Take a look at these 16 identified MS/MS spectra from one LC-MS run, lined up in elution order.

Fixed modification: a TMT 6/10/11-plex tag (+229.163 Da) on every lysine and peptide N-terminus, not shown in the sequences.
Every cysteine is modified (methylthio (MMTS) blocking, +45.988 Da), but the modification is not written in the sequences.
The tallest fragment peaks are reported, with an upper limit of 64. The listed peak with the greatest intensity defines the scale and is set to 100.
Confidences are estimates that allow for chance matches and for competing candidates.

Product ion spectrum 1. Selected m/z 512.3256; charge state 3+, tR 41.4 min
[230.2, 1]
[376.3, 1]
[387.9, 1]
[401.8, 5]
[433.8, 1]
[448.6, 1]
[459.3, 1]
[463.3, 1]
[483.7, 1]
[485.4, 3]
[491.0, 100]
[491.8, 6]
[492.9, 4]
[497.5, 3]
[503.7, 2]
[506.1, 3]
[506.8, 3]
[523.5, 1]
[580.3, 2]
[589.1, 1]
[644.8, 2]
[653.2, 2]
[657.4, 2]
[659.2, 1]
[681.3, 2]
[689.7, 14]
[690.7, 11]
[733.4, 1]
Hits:
* KTNPLM(ox)K [very likely, 90%]
Calculated mass: 1533.9521 Da
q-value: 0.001
Residues the ladder does not order: K1-N3, P4-L5, M6-K7
Matched peaks: 401.8 [b3^2], 506.8 [b5^2]

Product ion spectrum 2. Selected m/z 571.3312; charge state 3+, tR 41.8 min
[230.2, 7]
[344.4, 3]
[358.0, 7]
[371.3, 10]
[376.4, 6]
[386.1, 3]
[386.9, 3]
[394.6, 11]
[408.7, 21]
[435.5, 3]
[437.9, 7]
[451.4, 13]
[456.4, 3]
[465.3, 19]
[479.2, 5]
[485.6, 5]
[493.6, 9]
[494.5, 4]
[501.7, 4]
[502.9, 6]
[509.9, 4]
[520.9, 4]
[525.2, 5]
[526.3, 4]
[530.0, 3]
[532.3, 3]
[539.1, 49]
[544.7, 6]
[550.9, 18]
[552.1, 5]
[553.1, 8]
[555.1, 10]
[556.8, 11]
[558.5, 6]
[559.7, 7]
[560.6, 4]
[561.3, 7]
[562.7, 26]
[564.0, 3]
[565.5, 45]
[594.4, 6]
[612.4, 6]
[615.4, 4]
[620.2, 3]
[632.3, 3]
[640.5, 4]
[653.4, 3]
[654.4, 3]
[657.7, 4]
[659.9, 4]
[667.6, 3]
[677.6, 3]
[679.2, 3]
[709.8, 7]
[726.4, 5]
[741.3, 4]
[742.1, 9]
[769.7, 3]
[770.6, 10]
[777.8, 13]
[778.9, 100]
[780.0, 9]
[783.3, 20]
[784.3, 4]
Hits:
* KQTIGNSCK [near certain, 99%]
Calculated mass: 1710.9729 Da
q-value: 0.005
Residues the ladder does not order: K1-T3
Matched peaks: 376.4 [y1], 408.7 [b3^2], 465.3 [b4^2], 525.2 [y2], 550.9 [b6^2], 565.5 [precursor-H2O^3], 612.4 [y3], 726.4 [y4], 783.3 [y5], 784.3 [y5 13C]

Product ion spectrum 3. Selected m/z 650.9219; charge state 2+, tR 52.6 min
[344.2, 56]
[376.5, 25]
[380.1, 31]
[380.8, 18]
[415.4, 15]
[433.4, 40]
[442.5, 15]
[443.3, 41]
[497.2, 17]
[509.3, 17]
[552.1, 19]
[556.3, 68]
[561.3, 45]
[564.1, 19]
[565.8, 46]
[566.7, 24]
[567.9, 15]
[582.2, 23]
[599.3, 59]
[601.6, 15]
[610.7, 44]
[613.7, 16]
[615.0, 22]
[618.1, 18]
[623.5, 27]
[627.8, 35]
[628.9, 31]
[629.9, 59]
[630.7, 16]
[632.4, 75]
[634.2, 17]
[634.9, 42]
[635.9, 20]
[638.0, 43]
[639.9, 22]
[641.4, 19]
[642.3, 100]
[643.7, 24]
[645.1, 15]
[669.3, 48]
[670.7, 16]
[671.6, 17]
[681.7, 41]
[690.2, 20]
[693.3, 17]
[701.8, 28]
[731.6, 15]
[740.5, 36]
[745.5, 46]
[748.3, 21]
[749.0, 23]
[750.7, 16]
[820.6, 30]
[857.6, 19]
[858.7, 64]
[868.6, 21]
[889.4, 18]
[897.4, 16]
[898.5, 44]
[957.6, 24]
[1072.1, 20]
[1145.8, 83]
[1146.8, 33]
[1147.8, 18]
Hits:
* NVLLAQGK [near certain, 99%]
Calculated mass: 1299.8280 Da
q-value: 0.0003
Residues the ladder does not order: G7-K8
Matched peaks: 344.2 [b1], 433.4 [y2], 443.3 [b2], 556.3 [b3], 561.3 [y3], 632.4 [y4], 642.3 [precursor-H2O^2], 669.3 [b4], 740.5 [b5], 745.5 [y5], 858.7 [y6], 868.6 [b6], 957.6 [y7]

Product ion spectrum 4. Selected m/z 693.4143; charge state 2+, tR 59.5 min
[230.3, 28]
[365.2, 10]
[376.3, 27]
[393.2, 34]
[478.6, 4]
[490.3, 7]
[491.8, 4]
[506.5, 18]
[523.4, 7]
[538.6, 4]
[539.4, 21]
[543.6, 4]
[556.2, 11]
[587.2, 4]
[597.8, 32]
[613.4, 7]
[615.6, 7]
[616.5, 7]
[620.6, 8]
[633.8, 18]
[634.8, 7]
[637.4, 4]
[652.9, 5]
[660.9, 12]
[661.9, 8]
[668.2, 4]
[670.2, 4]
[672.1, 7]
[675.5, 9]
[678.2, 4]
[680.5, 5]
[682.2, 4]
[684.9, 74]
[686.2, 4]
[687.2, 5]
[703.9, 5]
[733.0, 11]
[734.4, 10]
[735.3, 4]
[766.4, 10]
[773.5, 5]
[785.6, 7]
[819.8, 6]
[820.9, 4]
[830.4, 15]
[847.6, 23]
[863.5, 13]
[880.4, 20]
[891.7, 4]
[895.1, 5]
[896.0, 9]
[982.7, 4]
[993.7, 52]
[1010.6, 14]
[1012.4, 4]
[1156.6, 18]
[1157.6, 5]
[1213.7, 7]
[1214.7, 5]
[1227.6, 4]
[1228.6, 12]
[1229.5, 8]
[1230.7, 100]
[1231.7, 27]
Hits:
* YLNNLYK [near certain, 99%]
Calculated mass: 1384.8120 Da
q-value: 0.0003
Residues the ladder does not order: none
Matched peaks: 365.2 [a1], 376.3 [y1], 393.2 [b1], 506.5 [b2], 539.4 [y2], 620.6 [b3], 684.9 [precursor-H2O^2], 734.4 [b4], 735.3 [b4 13C], 766.4 [y4], 830.4 [b5-NH3], 847.6 [b5], 863.5 [y5-NH3], 880.4 [y5], 993.7 [y6], 1010.6 [b6]

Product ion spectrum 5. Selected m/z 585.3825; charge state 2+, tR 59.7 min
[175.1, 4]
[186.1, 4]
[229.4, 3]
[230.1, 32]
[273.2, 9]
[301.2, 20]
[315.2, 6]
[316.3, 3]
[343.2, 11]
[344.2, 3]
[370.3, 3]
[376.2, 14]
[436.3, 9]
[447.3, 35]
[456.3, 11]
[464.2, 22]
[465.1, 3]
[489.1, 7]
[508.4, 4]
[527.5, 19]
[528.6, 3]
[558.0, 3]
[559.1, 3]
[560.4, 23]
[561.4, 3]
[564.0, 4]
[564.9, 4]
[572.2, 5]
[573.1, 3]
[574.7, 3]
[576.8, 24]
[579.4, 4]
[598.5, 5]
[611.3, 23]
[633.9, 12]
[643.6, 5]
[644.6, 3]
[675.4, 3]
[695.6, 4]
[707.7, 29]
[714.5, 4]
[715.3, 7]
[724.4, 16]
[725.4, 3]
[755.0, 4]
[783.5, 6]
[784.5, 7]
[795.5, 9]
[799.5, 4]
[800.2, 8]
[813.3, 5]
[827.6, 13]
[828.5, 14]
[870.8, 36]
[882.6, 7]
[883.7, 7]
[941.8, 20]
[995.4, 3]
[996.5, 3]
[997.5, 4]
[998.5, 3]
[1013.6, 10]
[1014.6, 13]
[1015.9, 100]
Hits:
* LLAAGQVIR [very likely, 90%]
Calculated mass: 1168.7495 Da
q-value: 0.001
Residues the ladder does not order: G5-Q6
Matched peaks: 175.1 [y1], 315.2 [a1], 343.2 [b1], 370.3 [y3-NH3], 456.3 [b2], 527.5 [b3], 528.6 [b3 13C], 598.5 [b4], 643.6 [y6], 714.5 [y7], 783.5 [b6], 827.6 [y8], 882.6 [b7]

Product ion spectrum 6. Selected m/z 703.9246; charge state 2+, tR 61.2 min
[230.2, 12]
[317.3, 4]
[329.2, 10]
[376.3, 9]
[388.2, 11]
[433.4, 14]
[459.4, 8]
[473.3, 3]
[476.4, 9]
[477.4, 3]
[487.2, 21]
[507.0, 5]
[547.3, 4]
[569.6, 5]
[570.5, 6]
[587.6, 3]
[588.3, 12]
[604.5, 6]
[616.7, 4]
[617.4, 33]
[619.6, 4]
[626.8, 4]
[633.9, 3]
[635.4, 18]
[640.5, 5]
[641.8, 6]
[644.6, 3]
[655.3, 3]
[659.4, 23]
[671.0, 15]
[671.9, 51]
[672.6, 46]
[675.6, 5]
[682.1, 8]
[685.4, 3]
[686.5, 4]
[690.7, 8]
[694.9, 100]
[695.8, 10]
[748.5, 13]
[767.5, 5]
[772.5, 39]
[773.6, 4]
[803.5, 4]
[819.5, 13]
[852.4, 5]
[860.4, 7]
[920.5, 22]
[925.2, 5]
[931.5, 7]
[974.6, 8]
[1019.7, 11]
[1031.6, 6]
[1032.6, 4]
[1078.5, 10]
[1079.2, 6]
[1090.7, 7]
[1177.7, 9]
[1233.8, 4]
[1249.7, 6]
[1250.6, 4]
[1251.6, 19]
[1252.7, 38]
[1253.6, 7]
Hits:
* GM(ox)ISNLLGK [very likely, 95%]
Calculated mass: 1405.8369 Da
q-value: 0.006
Residues the ladder does not order: G1-M2, S4-N5
Matched peaks: 376.3 [y1], 433.4 [y2], 487.2 [y7^2], 547.3 [b3], 659.4 [y4], 694.9 [precursor-H2O^2], 748.5 [b5], 974.6 [b7], 1031.6 [b8], 1032.6 [b8 13C]

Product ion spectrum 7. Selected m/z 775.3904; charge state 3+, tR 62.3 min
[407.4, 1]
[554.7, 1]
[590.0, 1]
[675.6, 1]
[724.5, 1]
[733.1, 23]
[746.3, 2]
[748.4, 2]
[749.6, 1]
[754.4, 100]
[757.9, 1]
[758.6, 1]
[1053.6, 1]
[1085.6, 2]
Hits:
* KLLM(ox)M(ox)AGIDDCYTSAR [very likely, 90%]
Calculated mass: 2323.1450 Da
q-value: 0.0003
Residues the ladder does not order: K1-R16
Matched peaks: no assignments

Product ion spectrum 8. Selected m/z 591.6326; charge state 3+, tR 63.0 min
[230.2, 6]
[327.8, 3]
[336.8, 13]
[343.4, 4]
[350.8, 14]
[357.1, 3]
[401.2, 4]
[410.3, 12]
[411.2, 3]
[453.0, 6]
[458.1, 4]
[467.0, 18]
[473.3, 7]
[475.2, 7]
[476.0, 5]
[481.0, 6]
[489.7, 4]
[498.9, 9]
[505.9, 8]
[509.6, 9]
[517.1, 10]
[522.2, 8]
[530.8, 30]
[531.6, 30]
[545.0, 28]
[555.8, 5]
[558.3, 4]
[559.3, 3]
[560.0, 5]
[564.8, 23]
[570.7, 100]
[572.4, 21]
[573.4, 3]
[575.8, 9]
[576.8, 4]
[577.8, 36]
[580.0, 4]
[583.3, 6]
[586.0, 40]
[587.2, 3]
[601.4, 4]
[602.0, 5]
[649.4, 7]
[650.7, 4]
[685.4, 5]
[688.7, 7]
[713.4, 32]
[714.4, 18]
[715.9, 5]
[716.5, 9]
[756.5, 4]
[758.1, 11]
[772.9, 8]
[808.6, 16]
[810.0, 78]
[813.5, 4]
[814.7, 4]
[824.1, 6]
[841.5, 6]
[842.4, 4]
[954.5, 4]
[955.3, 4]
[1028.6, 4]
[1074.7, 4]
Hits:
* FGHTM(ox)LQPFM(ox)FR [very likely, 90%]
Calculated mass: 1771.8741 Da
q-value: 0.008
Residues the ladder does not order: F1-H3, P8-R12
Matched peaks: 336.8 [b4^2], 410.3 [b5^2], 467.0 [b6^2], 530.8 [b7^2], 570.7 [b8-H2O^2 or b8-NH3^2], 586.0 [precursor-H2O^3], 602.0 [y9^2], 713.4 [y5], 714.4 [y5 13C], 841.5 [y6], 842.4 [y6 13C], 954.5 [y7]

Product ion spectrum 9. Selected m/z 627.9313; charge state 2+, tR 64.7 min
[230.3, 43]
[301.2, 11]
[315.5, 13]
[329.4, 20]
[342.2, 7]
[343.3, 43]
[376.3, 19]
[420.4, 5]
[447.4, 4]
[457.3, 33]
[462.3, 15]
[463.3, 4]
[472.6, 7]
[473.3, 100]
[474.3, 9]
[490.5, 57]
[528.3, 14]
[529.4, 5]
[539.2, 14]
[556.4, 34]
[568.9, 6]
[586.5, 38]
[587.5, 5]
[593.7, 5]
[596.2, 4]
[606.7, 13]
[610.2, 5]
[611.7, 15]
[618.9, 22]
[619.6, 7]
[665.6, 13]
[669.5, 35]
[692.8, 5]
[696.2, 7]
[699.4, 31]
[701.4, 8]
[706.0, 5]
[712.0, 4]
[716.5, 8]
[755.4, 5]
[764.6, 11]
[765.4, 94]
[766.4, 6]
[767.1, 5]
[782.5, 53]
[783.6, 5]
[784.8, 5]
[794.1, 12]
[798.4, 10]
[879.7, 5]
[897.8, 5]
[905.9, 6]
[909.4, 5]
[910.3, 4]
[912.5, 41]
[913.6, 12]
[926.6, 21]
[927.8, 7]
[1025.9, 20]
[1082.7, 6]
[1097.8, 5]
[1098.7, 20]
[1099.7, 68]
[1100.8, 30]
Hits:
* VQVILPK [near certain, 99%]
Calculated mass: 1253.8477 Da
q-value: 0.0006
Residues the ladder does not order: none
Matched peaks: 301.2 [a1], 329.4 [b1], 376.3 [y1], 457.3 [b2], 473.3 [y2], 474.3 [y2 13C], 528.3 [a3], 556.4 [b3], 586.5 [y3], 587.5 [y3 13C], 618.9 [precursor-H2O^2], 669.5 [b4], 699.4 [y4], 764.6 [b5-H2O], 782.5 [b5], 783.6 [b5 13C], 798.4 [y5], 879.7 [b6], 926.6 [y6], 927.8 [y6 13C]

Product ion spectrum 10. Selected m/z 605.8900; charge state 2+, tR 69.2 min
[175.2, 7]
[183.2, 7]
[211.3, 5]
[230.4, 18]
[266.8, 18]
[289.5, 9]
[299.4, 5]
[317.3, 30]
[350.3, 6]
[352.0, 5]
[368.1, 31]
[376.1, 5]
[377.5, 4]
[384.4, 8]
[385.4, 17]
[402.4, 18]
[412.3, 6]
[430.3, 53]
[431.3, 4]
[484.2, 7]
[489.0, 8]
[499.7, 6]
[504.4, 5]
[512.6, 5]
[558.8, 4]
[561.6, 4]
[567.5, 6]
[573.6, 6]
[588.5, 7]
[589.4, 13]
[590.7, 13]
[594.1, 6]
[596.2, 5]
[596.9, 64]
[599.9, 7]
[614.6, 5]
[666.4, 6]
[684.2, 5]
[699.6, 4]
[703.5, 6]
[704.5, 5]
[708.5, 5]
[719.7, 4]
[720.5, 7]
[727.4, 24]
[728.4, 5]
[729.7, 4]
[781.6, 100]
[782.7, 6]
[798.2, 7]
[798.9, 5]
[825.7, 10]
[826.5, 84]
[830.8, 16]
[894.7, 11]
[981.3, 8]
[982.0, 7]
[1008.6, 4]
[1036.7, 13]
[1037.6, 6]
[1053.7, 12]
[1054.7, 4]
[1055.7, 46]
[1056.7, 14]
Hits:
* SLPSLVPLR [near certain, 99%]
Calculated mass: 1209.7648 Da
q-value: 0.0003
Residues the ladder does not order: P3-S4, P7-L8
Matched peaks: 175.2 [y1], 299.4 [y5^2], 317.3 [b1], 385.4 [y3], 402.4 [a2], 412.3 [b2-H2O], 430.3 [b2], 431.3 [b2 13C], 596.9 [precursor-H2O^2], 666.4 [y6-H2O], 727.4 [b5], 728.4 [b5 13C], 781.6 [y7], 782.7 [y7 13C], 826.5 [b6], 894.7 [y8], 1036.7 [b8], 1037.6 [b8 13C]

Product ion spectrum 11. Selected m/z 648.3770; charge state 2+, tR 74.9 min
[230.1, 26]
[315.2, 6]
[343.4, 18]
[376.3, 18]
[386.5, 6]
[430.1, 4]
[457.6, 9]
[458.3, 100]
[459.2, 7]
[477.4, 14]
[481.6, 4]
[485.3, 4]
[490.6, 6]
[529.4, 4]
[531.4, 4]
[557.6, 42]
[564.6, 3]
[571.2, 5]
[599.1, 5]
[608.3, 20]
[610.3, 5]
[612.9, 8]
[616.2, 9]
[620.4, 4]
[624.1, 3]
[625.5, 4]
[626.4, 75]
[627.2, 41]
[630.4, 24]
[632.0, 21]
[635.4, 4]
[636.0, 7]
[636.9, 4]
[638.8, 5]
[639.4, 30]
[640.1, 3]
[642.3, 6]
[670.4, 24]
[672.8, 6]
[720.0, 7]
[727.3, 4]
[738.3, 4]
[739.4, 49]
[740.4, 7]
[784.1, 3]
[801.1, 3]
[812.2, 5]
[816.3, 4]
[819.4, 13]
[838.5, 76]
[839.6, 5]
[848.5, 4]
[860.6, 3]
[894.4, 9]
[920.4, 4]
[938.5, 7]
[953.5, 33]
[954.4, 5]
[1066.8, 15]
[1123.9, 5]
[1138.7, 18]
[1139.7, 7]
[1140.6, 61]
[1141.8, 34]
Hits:
* LDVLCTK [near certain, 99%]
Calculated mass: 1294.7395 Da
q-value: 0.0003
Residues the ladder does not order: none
Matched peaks: 315.2 [a1], 343.4 [b1], 376.3 [y1], 458.3 [b2], 459.2 [b2 13C], 477.4 [y2 or y6^2], 529.4 [a3], 608.3 [y3-H2O], 626.4 [y3], 639.4 [precursor-H2O^2], 670.4 [b4], 739.4 [y4], 740.4 [y4 13C], 819.4 [b5], 838.5 [y5], 839.6 [y5 13C], 920.4 [b6], 953.5 [y6], 954.4 [y6 13C]

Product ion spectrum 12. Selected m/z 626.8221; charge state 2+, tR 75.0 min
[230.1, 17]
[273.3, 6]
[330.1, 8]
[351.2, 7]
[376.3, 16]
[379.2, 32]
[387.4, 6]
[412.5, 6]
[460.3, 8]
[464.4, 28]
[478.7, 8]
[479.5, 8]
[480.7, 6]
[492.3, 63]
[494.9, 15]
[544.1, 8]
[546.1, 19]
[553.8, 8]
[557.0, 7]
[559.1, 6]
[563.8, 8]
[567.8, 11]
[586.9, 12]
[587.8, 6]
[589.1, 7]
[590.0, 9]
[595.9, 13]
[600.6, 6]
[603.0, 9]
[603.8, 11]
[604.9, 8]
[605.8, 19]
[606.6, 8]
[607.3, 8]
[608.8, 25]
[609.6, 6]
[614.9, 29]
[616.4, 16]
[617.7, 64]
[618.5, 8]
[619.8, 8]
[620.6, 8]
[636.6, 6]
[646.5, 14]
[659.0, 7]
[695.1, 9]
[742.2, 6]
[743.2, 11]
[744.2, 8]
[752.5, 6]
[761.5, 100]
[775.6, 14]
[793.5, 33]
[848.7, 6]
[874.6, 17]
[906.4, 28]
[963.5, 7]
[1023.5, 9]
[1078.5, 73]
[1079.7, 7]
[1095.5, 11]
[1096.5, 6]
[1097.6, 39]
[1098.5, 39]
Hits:
* CLPGFLGDR [near certain, 99%]
Calculated mass: 1251.6307 Da
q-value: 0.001
Residues the ladder does not order: P3-G4
Matched peaks: 273.3 [y2-NH3], 330.1 [y3-NH3], 351.2 [a1], 379.2 [b1], 460.3 [y4], 464.4 [a2], 492.3 [b2], 607.3 [y5], 617.7 [precursor-H2O^2], 646.5 [b4], 761.5 [y7], 775.6 [b5-H2O], 793.5 [b5], 874.6 [y8], 906.4 [b6], 963.5 [b7], 1078.5 [b8], 1079.7 [b8 13C]

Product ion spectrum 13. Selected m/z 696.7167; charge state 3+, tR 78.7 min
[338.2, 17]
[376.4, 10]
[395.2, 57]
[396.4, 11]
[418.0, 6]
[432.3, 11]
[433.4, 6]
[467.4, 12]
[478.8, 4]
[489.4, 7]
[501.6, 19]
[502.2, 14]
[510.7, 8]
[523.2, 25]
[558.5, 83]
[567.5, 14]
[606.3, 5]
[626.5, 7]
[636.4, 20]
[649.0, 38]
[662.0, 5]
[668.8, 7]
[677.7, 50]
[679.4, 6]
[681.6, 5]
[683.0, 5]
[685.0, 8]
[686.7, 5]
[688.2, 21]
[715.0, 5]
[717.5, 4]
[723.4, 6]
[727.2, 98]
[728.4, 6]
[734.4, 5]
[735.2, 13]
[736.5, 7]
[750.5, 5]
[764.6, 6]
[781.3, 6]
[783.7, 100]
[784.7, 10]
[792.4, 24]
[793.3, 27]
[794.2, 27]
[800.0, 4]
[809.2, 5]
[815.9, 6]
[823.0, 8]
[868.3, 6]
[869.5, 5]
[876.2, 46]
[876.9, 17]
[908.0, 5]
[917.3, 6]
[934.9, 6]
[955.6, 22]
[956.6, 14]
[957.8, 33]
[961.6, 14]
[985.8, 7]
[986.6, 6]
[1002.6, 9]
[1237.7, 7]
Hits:
* AATPYTVSIYGVIQGYR [very likely, 90%]
Calculated mass: 2087.1254 Da
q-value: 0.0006
Residues the ladder does not order: A1-V7
Matched peaks: 338.2 [y2], 395.2 [y3], 467.4 [b7^2], 502.2 [b8-H2O^2 or b8-NH3^2], 510.7 [b8^2], 523.2 [y4], 558.5 [b9-H2O^2], 567.5 [b9^2], 636.4 [y5], 649.0 [b10^2], 677.7 [b11^2], 727.2 [b12^2], 783.7 [b13^2], 792.4 [y7], 876.2 [b15^2], 955.6 [y8], 956.6 [y8 13C], 957.8 [b16^2]

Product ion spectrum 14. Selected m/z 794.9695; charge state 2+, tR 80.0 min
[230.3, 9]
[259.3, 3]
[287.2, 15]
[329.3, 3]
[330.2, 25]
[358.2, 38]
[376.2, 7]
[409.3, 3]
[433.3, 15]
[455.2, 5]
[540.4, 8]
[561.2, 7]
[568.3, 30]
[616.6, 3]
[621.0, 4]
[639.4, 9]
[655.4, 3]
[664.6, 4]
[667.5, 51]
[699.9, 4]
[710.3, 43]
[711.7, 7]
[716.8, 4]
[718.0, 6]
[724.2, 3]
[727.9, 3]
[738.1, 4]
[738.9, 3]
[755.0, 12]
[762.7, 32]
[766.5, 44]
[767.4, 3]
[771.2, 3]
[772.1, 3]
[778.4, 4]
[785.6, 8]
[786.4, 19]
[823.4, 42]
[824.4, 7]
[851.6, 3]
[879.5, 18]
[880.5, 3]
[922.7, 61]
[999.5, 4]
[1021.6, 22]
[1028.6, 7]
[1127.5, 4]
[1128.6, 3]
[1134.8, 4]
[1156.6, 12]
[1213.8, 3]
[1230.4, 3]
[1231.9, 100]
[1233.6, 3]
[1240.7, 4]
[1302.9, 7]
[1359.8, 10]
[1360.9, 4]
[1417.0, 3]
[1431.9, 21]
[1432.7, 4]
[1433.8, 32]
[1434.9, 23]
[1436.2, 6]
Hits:
* GAPLVVICQGK [near certain, 99%]
Calculated mass: 1587.9246 Da
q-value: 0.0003
Residues the ladder does not order: none
Matched peaks: 259.3 [a1], 287.2 [b1], 330.2 [a2], 358.2 [b2], 376.2 [y1], 433.3 [y2], 455.2 [b3], 540.4 [a4], 561.2 [y3], 568.3 [b4], 639.4 [a5], 667.5 [b5], 710.3 [y4], 766.5 [b6], 767.4 [b6 13C], 823.4 [y5], 824.4 [y5 13C], 851.6 [a7], 879.5 [b7], 880.5 [b7 13C], 922.7 [y6], 1021.6 [y7], 1028.6 [b8], 1134.8 [y8], 1156.6 [b9], 1231.9 [y9]

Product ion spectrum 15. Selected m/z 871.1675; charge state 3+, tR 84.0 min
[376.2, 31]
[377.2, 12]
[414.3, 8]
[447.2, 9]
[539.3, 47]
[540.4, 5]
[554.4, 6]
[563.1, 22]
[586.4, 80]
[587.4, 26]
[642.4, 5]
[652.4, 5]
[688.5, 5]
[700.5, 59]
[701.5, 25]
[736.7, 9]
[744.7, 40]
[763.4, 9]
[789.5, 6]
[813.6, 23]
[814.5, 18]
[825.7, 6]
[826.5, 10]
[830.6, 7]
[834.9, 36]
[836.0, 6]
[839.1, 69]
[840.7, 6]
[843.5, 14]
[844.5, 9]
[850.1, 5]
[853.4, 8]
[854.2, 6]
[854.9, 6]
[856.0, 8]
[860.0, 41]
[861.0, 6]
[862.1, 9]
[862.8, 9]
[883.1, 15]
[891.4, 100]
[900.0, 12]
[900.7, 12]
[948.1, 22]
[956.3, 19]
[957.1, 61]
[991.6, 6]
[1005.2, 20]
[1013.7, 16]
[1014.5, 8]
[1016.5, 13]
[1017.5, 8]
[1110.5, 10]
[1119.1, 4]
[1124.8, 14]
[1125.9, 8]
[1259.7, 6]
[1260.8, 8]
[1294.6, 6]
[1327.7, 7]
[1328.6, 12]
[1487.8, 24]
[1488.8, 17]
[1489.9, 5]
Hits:
* FPTLTNINENNPTLLNPIK [near certain, 99%]
Calculated mass: 2610.4787 Da
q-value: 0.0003
Residues the ladder does not order: F1-L4, N8-E9, P12-T13, P17-I18
Matched peaks: 376.2 [y1], 563.1 [y8^2], 586.4 [y3], 587.4 [y3 13C], 688.5 [b4], 700.5 [y4], 701.5 [y4 13C], 744.7 [b11^2], 789.5 [b5], 813.6 [y5], 843.5 [b13^2], 854.9 [y13^2], 900.0 [b14^2], 1013.7 [b16^2], 1016.5 [b7], 1017.5 [b7 13C], 1124.8 [y8], 1125.9 [y8 13C], 1259.7 [b9], 1487.8 [b11], 1488.8 [b11 13C]

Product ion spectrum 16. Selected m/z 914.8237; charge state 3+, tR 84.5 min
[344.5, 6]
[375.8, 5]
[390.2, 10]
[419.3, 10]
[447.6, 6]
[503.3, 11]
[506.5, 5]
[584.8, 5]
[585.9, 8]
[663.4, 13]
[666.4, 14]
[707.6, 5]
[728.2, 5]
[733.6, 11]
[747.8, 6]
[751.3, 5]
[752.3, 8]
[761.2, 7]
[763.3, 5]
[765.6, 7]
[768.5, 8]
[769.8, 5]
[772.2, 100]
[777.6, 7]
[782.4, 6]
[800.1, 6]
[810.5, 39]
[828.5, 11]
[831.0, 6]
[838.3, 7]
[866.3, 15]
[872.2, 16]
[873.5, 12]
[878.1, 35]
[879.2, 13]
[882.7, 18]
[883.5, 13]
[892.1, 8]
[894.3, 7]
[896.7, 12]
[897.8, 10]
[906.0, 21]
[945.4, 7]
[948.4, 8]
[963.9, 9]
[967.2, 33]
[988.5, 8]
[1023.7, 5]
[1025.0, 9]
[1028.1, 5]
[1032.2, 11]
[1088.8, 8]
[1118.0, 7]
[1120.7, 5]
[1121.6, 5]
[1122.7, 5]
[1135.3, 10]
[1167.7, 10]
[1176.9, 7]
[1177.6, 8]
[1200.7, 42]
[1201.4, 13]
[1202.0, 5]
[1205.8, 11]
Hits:
* QASFFPPPVPNPFVQQTQIGSAR [very likely, 90%]
Calculated mass: 2741.4492 Da
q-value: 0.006
Residues the ladder does not order: Q1-F4, P6-V9, P10-N11, P12-F13, Q15-Q18, S21-R23
Matched peaks: 390.2 [y4], 503.3 [y5], 663.4 [b4], 666.4 [y12^2], 772.2 [y14^2], 810.5 [b5], 828.5 [b13^2], 878.1 [b14^2], 967.2 [y18^2], 988.5 [y9], 1120.7 [b18^2], 1200.7 [b9], 1205.8 [b20^2]

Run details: Species sampled: Homo sapiens. Sample conditions: material: decellularised tumour scaffold; clinical group: myxoid liposarcoma. Protease used: trypsin. Spectra were acquired by CID fragmentation; the instrument was Orbitrap Fusion. The fragment scans are low resolution (about ±0.5 m/z).